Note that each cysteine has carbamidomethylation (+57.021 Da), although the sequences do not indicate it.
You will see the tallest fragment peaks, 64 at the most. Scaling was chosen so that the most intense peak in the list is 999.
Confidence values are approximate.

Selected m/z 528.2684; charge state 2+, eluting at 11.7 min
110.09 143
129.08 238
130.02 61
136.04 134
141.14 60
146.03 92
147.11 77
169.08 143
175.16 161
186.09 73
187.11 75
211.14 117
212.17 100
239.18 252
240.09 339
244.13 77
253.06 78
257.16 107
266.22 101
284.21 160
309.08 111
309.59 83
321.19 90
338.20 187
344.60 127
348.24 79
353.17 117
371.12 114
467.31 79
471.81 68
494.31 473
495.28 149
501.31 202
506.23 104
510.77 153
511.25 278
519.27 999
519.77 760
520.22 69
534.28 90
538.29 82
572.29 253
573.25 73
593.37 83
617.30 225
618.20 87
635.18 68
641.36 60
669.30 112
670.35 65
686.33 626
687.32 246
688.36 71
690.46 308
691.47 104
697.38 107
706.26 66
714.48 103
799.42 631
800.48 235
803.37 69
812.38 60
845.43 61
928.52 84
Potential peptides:
  QQLNAYYR | 99%
Modified residues: none
Formula: C47H70N14O14
Theoretical neutral mass: 1054.5196 Da
Bond coverage: 6 of 7
Precursor neutral mass: 1054.522 Da
Order not shown by the fragments: none
Fragment assignments:
immonium Y	136.04
y1	175.16
b2-H2O	239.18
b2-NH3	240.09
b2	257.16
y2-NH3	321.19
y2	338.20
b3-NH3	353.17
b4-NH3	467.31
y3	501.31
precursor-H2O²⁺	519.27
b5-NH3	538.29
y4	572.29
y4 M+1	573.25
y5-NH3	669.30
y5	686.33
y5 M+1	687.32
y6	799.42
y6 M+1	800.48

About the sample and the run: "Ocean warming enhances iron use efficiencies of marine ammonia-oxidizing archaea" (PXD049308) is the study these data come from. Sample origin: Nitrosopumilus maritimus SCM1. Protease for the digest: trypsin. The instrument was Orbitrap Fusion. Fragments were measured at unit resolution, so match them within 0.5 m/z.